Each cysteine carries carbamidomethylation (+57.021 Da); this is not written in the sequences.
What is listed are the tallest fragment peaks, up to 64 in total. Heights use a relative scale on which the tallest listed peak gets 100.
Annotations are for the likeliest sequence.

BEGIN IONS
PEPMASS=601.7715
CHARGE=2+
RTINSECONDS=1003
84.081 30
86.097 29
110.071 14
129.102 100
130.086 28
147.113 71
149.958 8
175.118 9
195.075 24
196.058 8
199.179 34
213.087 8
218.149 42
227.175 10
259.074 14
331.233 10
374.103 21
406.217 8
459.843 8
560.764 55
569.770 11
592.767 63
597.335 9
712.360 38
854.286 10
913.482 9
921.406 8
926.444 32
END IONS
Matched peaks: y1 = 147.113, y2 = 218.149, y3 = 331.233, y5 = 597.335, y6 = 712.360, y7^2 = 406.217, y8 = 926.444, y1-H2O = 129.102, y1-NH3 = 130.086, b2-CH4SO = 213.087, b2-H2O = 259.074, b3-H2O = 374.103, b7-H2O = 854.286, precursor-CH4SO^2 = 569.770, precursor-H2O^2 = 592.767, imm. K-NH3 = 84.081, imm. L/I = 86.097, imm. H = 110.071
Peptide: EM[+15.9949]DVDHEIAK [99%]
Modifications: oxidation on M2 | Calculated mass: 1201.5285 Da | Explained intensity: 76% | Source protein: T-complex protein 1 subunit epsilon (100115898, A0A7M7G6V9) | Residues: 81-90

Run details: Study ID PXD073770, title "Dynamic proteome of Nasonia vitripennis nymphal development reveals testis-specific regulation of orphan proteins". Organism of origin: Nasonia vitripennis. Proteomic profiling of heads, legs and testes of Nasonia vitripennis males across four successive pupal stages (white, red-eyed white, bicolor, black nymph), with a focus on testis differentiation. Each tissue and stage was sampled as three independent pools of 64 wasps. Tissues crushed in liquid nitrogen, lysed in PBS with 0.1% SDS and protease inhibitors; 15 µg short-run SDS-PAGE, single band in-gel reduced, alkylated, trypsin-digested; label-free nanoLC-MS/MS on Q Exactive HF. The enzyme used for digestion was trypsin. Spectra were acquired on Q Exactive HF.